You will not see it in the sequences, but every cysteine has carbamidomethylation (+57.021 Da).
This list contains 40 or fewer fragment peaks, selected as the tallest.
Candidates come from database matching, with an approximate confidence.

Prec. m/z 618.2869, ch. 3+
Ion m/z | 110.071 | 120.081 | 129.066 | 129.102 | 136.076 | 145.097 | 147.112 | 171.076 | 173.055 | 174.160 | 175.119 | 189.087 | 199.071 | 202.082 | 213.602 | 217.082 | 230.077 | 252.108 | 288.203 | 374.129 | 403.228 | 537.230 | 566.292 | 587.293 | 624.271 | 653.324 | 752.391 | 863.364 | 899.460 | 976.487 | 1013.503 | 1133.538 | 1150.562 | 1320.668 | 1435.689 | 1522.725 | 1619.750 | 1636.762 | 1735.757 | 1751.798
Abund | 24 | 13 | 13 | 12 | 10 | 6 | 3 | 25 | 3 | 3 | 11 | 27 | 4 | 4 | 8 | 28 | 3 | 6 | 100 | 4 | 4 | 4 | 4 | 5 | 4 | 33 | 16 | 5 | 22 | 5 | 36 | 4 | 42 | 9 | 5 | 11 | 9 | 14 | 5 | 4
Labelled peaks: 175.12 [y(1)], 288.20 [y(2)], 403.23 [y(3)], 566.29 [y(4)], 653.32 [y(5)], 752.39 [y(6)], 899.46 [y(7)], 1013.50 [y(8)], 1150.56 [y(9)], 1320.67 [y(11)], 1435.69 [y(12)], 1522.73 [y(13)], 1636.76 [y(14)], 1751.80 [y(15)], 217.08 [b(2)], 1133.54 [y(9)-NH3], 1619.75 [y(14)-NH3], 199.07 [b(2)-H2O], 189.09 [a(2)], 173.06 [int DG], 202.08 [int NS], 230.08 [int DN], 252.11 [int HN], 374.13 [int NSDG], 110.07 [imm. H], 120.08 [imm. F], 136.08 [imm. Y]
Call: TDNSDGIHNFVSYDIR (99%)
Mods: none; Molecular formula: C79H117N23O29; Explained intensity: 82%; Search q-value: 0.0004; From protein: Kininogen 1 L homeolog precursor (kng1.L, Q5XKA7); Species: Xenopus laevis; Observed mass: 1851.839 Da; Order taken from the database: G6-I7

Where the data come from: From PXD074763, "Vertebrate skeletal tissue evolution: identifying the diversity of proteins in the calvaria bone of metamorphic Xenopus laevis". Sample from Xenopus laevis. Proteolysis was carried out with trypsin. Acquisition was done on Q Exactive HF-X. Fragments with a clear isotope pattern were recalculated as singly charged ions.